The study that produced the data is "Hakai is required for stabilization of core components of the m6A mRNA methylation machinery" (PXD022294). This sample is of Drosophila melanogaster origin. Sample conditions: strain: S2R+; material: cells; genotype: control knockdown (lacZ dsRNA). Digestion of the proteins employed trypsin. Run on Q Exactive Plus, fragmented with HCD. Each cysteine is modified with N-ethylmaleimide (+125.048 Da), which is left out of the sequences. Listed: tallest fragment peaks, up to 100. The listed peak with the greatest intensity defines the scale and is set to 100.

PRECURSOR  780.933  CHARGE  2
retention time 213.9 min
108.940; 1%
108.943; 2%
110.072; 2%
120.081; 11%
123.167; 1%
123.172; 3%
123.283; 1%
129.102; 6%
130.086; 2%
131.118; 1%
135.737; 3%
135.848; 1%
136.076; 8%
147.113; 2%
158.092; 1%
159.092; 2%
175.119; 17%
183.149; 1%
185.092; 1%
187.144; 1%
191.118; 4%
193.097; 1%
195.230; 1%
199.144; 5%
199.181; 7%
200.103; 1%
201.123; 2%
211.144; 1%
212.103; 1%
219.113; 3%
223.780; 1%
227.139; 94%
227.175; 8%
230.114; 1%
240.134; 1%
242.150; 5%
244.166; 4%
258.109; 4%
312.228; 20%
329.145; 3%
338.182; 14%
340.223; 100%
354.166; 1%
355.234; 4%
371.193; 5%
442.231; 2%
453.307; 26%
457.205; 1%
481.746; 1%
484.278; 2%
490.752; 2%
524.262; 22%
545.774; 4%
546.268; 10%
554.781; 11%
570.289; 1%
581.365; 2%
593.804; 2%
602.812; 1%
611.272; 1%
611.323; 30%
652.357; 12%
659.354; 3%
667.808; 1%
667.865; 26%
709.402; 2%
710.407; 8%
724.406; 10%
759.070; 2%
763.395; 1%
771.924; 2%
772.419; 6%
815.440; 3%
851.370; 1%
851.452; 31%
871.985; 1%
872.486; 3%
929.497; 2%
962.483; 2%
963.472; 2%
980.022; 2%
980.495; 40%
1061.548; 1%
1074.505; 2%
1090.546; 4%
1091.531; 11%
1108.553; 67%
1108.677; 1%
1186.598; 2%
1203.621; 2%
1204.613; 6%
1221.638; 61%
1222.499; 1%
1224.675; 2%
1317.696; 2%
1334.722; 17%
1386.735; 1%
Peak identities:
y1 +R 175.119
y2 +Y 338.182
y3 +W 524.262
y4 +K 652.357
y6 +AQ 851.452
y7 +E 980.495
y7^2 490.752
y8 +Q 1108.553
y8^2 554.781
y9 +L 1221.638
y9^2 611.323
y10 +I 1334.722
y10^2 667.865
y11^2 +I 724.406
b2 +[Acetyl]-AI 227.139
b3 +I 340.223
b4 +L 453.307
b5 +Q 581.365
b6 +E 710.407
b11 1386.735
y1-17 158.092
y5-17 763.395
y7-18 962.483
y7-17 963.472
y7-18^2 481.746
y8-18 1090.546
y8-17 1091.531
y8-18^2 545.774
y8-17^2 546.268
y9-18 1203.621
y9-17 1204.613
y9-17^2 602.812
y10-17 1317.696
y10-17^2 659.354
a2 199.144
a3 312.228
parent-18^2 771.924
parent-17^2 772.419
int. II-28 199.181
int. AQ 200.103
int. II 227.175
int. QE-28 230.114
int. LQ 242.150
int. QE 258.109
int. QEA 329.145
int. ILQ 355.234
int. LQE 371.193
int. LQEA 442.231
int. QEAQ 457.205
int. ILQE 484.278
imm. Y 136.076
imm. W 159.092
Best match: [Acetyl]-AIILQEAQKWYR, high
PTMs: acetylation on the N-terminus
Elemental formula: C73H113N19O19
Theoretical neutral mass: 1559.8460 Da
Bond coverage: 10 of 11
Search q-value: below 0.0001
Protein's organism: Drosophila melanogaster
Residues the ladder does not order: A7-Q8